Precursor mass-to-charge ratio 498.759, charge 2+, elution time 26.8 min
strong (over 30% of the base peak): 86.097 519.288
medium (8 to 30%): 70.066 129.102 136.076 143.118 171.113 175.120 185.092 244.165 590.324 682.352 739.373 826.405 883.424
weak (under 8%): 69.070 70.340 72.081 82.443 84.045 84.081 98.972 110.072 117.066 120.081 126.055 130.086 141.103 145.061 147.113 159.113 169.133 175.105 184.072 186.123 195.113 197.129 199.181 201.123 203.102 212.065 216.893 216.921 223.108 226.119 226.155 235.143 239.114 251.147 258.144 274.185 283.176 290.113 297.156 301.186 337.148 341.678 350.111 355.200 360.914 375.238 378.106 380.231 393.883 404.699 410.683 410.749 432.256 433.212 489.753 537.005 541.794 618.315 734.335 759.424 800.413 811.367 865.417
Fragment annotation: 175.12 is y1, 274.19 is y2, 375.24 is y3, 432.26 is y4, 519.29 is y5, 682.35 is y6, 341.68 is y6^2, 739.37 is y7, 826.41 is y8, 883.42 is y9, 171.11 is b2, 258.14 is b3, 404.70 is y8-H2O^2, 865.42 is y9-H2O, 433.21 is y9-H2O^2, 297.16 is b4-H2O, 143.12 is a2, 489.75 is precursor-H2O^2, 117.07 is internal GS-CO, 145.06 is internal GS, 201.12 is internal TV, 72.08 is imm. V, 86.10 is imm. L/I, 136.08 is imm. Y
Peptide call: IGSGYSGTVR (high, 99%)
Formula: C42H69N13O15
Backbone bonds with an ion: 9 of 9
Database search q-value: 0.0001
Organism: Mus musculus
Observed mass: 995.503 Da
Order not shown by the fragments: none

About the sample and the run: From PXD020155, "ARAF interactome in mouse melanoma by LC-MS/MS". The biological material was derived from Mus musculus. Sample conditions: strain: NRAS-mutated mouse melanoma cells; material: cultured melanoma cells; medium: HAM F-12 with 10% fetal bovine serum; extract: anti-ARAF immunoprecipitation, on-bead tryptic digest. The digesting enzyme was trypsin. Recorded with HCD fragmentation (instrument: Q Exactive HF-X).